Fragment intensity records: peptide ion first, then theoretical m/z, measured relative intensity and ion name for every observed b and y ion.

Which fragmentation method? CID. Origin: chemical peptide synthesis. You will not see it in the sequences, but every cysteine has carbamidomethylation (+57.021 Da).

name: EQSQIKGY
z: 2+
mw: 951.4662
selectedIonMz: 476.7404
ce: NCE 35
mz_values: [182.08,239.10,240.64,258.11,345.14,348.19,357.69,367.20,412.22,480.28,586.28,608.34,695.37,714.38,771.40]
intensity_values: [122,214,20,61,20,51,10,1000,122,41,41,82,194,41,20]
ann: ["y1","y2","y4^2","b2","b3","y6^2","b6^2","y3","y7^2","y4","b5","y5","y6","b6","b7"]

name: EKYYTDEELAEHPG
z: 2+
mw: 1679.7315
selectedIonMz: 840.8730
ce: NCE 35
mz_values: [258.14,310.15,421.21,439.19,510.23,529.72,584.27,621.78,623.31,630.77,685.32,686.30,712.30,752.36,754.83,776.35,800.35,803.36,881.40,929.39,996.43,1058.43,1097.47,1171.52,1242.55,1260.54,1371.60,1423.60,1508.65]
intensity_values: [50,150,390,100,480,10,200,20,320,10,70,20,50,290,1000,380,300,110,530,80,530,140,910,320,180,830,400,880,460]
ann: ["b2","y3","b3","y4","y5","b8^2","b4","b10^2","y6","y11^2","b5","b11^2","y12^2","y7","b12^2","y13^2","b6","b13^2","y8","b7","y9","b8","y10","b9","b10","y11","b11","y12","b12"]

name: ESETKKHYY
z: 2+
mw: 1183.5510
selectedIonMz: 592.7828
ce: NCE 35
mz_values: [345.14,346.12,420.22,482.20,484.75,502.25,528.26,575.27,610.30,703.36,839.44,840.42]
intensity_values: [318,91,91,364,318,682,227,1000,136,182,91,91]
ann: ["y2","b3","y6^2","y3","y7^2","b8^2","y8^2","b5","y4","b6","y6","b7"]

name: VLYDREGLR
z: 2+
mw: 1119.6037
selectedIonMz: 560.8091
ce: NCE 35
mz_values: [175.12,213.16,315.69,345.22,373.20,454.73,474.27,491.25,511.27,630.37,647.35,745.40,776.39,833.42,908.46,946.50]
intensity_values: [110,60,1000,300,40,110,120,30,100,60,70,10,260,50,20,280]
ann: ["y1","b2","y5^2","y3","y6^2","y7^2","y4","b4","y8^2","y5","b5","y6","b6","b7","y7","b8"]

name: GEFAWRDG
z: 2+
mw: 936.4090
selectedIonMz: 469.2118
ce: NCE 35
mz_values: [187.07,191.07,334.14,347.17,374.18,376.18,405.18,431.70,440.70,533.25,591.26,604.28,747.36,751.35]
intensity_values: [280,180,360,340,60,1000,950,170,30,840,210,620,360,710]
ann: ["b2","y2","b3","y3","b6^2","y6^2","b4","b7^2","y7^2","y4","b5","y5","b6","y6"]

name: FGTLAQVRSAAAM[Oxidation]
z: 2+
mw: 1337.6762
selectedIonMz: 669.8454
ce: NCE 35
mz_values: [205.10,237.09,306.14,308.13,379.16,419.23,425.22,437.25,460.73,466.20,490.27,516.29,517.28,551.80,567.80,587.32,596.31,618.32,622.30,717.39,721.37,849.42,873.49,920.46,960.53,1031.56,1033.55,1102.60,1134.59,1173.64]
intensity_values: [10,280,120,240,50,70,20,10,30,190,150,30,80,150,80,340,50,390,1000,260,640,910,360,670,100,750,240,900,20,740]
ann: ["b2","y2","b3","y3","y4","b4","y8^2","b8^2","y9^2","y5","b5","b10^2","y10^2","b11^2","y11^2","b12^2","y12^2","b6","y6","b7","y7","y8","b8","y9","b9","b10","y10","b11","y11","b12"]

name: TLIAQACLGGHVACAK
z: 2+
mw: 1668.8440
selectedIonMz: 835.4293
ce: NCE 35
mz_values: [328.22,378.18,399.26,449.22,456.74,527.32,536.75,548.29,561.79,572.27,598.36,611.32,636.30,646.84,671.82,685.35,726.86,728.36,742.37,758.39,762.38,784.91,799.39,871.47,912.47,928.49,985.51,1072.50,1122.57,1143.54,1221.64,1271.60,1292.68,1342.64,1452.71,1455.72,1523.75]
intensity_values: [90,170,70,320,10,50,30,210,20,50,140,50,170,30,580,170,30,810,490,120,140,60,1000,90,420,60,40,900,160,820,370,300,350,240,100,20,130]
ann: ["b3","y3","b4","y4","y9^2","b5","y10^2","y5","b11^2","y11^2","b6","b12^2","y12^2","b13^2","y13^2","y6","b14^2","y14^2","y7","b7","b15^2","y15^2","y8","b8","y9","b9","b10","y10","b11","y11","b12","y12","b13","y13","b14","y14","b15"]

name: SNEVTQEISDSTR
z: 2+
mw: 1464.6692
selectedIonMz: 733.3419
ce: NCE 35
mz_values: [276.17,331.12,363.20,430.19,478.23,518.75,531.24,565.26,568.28,632.80,659.30,678.34,689.83,788.34,807.38,901.43,935.44,988.46,1036.49,1103.49,1135.56,1190.52,1264.60,1291.56]
intensity_values: [40,180,170,230,330,20,100,1000,10,120,130,420,20,170,390,360,320,150,930,120,220,50,60,30]
ann: ["y2","b3","y3","b4","y4","y9^2","b5","y5","y10^2","y11^2","b6","y6","y12^2","b7","y7","b8","y8","b9","y9","b10","y10","b11","y11","b12"]

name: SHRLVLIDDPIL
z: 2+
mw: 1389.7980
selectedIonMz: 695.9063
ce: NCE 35
mz_values: [245.19,342.24,381.20,410.26,457.27,467.78,494.28,525.29,572.29,573.82,583.86,593.35,630.36,652.39,685.38,706.44,798.46,819.52,897.53,934.55,1010.61,1049.57,1146.63,1166.71]
intensity_values: [10,270,30,20,90,20,40,180,120,480,30,320,1000,80,80,170,140,460,70,230,20,750,20,30]
ann: ["y2","y3","b3","b7^2","y4","b8^2","b4","b9^2","y5","b10^2","y10^2","b5","b11^2","y11^2","y6","b6","y7","b7","y8","b8","y9","b9","b10","y10"]

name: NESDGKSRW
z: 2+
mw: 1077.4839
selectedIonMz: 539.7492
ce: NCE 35
mz_values: [205.10,244.09,317.18,331.12,361.20,374.69,418.21,437.70,446.15,448.23,482.73,503.17,576.33,631.27,633.35,718.30,748.37,835.41,874.40,964.45]
intensity_values: [30,380,160,90,90,50,1000,430,190,620,360,50,100,90,660,30,460,870,40,20]
ann: ["y1","b2","y5^2","b3","y2","y6^2","y7^2","b8^2","b4","y3","y8^2","b5","y4","b6","y5","b7","y6","y7","b8","y8"]

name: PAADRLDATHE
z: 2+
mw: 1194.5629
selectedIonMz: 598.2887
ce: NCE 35
mz_values: [240.13,285.12,343.16,355.16,386.17,405.71,421.21,456.23,457.20,478.73,511.26,514.24,524.76,549.76,572.23,624.35,685.32,739.37,810.41,841.42,911.46,956.44,1027.48,1048.52,1098.52]
intensity_values: [30,350,10,140,140,20,80,50,390,50,860,220,1000,290,90,70,50,740,270,200,910,60,110,30,30]
ann: ["b3","y2","y6^2","b4","y3","b8^2","y7^2","b9^2","y4","y8^2","b5","y9^2","b10^2","y10^2","y5","b6","y6","b7","b8","y7","b9","y8","y9","b10","y10"]

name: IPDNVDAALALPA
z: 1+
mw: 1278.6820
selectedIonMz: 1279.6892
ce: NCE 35
mz_values: [555.35,654.31,796.38,909.47,980.50,1093.59,1190.64]
intensity_values: [30,20,90,60,670,1000,10]
ann: ["y6","b6","b8","b9","b10","b11","b12"]

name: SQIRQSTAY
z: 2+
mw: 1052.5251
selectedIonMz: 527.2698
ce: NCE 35
mz_values: [182.08,216.10,253.12,329.18,354.17,401.21,419.72,436.73,441.20,485.28,569.26,613.34,700.37,725.36,801.42,838.44,872.46]
intensity_values: [402,196,293,65,76,87,283,1000,43,130,65,109,163,185,522,283,891]
ann: ["y1","b2","y2","b3","y3","b7^2","y7^2","b8^2","y4","b4","y5","b5","b6","y6","b7","y7","b8"]

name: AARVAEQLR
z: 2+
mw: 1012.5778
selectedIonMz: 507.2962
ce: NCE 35
mz_values: [175.12,235.15,288.20,299.18,308.67,358.21,363.70,398.25,416.26,420.24,436.26,469.29,471.78,545.30,598.33,616.34,715.41,726.39,839.47]
intensity_values: [448,23,115,310,80,11,92,241,793,46,264,333,161,264,1000,965,954,701,712]
ann: ["y1","b5^2","y2","b3","y5^2","y6^2","b7^2","b4","y3","b8^2","y7^2","b5","y8^2","y4","b6","y5","y6","b7","b8"]